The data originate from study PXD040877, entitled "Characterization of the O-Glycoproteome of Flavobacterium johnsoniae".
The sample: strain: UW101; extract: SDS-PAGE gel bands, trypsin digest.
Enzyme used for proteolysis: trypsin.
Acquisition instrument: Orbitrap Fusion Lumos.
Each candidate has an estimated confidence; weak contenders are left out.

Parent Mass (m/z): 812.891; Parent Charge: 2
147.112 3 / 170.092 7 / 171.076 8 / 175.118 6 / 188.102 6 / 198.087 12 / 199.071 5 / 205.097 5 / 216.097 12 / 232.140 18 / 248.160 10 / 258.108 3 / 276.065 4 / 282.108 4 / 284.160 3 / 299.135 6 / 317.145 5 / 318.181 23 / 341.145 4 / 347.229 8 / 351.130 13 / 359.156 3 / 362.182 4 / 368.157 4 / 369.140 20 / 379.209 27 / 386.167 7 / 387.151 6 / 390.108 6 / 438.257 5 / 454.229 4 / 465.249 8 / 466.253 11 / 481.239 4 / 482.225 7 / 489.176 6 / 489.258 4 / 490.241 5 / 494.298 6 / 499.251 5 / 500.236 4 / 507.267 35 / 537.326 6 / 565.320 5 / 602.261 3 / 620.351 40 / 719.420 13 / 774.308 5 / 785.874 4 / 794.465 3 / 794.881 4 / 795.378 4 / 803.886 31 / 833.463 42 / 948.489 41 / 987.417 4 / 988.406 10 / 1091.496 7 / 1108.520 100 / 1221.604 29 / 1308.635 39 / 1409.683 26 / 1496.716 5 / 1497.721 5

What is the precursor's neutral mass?
(m/z − 1.00728) × 2 = 1623.767 Da.

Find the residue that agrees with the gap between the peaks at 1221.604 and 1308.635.
Spacing 87.031 -> serine (S), residue mass 87.032.

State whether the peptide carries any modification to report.
Yes, the peptide is modified: carbamidomethylation on C6.

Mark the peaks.
175.118	y1
232.140	y2
379.209	y3
507.267	y4
620.351	y5
719.420	y6
833.463	y7
948.489	y8
1108.520	y9
1221.604	y10
1308.635	y11
1409.683	y12
1496.716	y13
216.097	b2
317.145	b3
362.182	y3-NH3
489.258	y4-H2O
490.241	y4-NH3
1091.496	y9-NH3
198.087	b2-H2O
199.071	b2-NH3
299.135	b3-H2O
386.167	b4-H2O
387.151	b4-NH3
499.251	b5-H2O
500.236	b5-NH3
774.308	b7-H2O
987.417	b9-H2O
988.406	b9-NH3
188.102	a2
803.886	p-H2O^2
205.097	int(FG)
276.065	int(C[Carbamidomethyl]D)
390.108	int(C[Carbamidomethyl]DN)
489.176	int(C[Carbamidomethyl]DNV)
1497.721	y13 M+1

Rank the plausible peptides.
QSTSLC[Carbamidomethyl]DNVIQFGR - 99%

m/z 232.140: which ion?
What appears at m/z 232.140 is y2, namely the last 2 residues (GR), charge 1+.

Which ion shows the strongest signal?
m/z 1108.520, ion y9, the last 9 residues (CDNVIQFGR), charge 1+.